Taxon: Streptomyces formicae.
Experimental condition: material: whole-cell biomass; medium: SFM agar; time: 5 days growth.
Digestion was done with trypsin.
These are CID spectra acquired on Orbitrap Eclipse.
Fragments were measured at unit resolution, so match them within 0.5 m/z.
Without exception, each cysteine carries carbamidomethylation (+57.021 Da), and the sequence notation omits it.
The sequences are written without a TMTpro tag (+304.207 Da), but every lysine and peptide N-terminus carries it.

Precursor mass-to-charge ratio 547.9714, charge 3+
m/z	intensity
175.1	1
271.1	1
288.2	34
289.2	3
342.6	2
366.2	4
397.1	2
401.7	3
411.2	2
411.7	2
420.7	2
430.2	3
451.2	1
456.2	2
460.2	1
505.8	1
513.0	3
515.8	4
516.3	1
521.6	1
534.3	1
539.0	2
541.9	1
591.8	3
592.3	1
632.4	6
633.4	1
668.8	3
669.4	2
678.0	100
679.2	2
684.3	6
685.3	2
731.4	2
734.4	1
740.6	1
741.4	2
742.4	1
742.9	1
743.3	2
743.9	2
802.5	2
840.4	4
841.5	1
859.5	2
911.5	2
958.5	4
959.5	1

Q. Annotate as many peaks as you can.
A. y2 at 288.2, y6 at 684.3, y6++ at 342.6, y8 at 840.4, y9 at 911.5, b4 at 632.4, b5 at 731.4, b6++ at 401.7, b7 at 859.5, b7++ at 430.2, b8 at 958.5, b10++ at 591.8, b12++ at 678.0, y8-H2O++ at 411.7, b12-H2O++ at 668.8, b4 iso1 at 633.4, y6 iso1 at 685.3, b8 iso1 at 959.5

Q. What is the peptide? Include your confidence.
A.
#1 AAGQVAGVHSGDLR (0.99)

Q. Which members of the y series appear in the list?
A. y2, y6, y8 and y9.

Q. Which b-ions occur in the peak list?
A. b4, b5, b6, b7, b8, b10 and b12.

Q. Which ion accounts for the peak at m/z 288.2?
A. m/z 288.2 = y2; the last 2 residues (LR), charge 1+.

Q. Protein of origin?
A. Nucleopolyhedrovirus P10 family protein (KY5_1754, A0A291Q591), residues 43 to 56.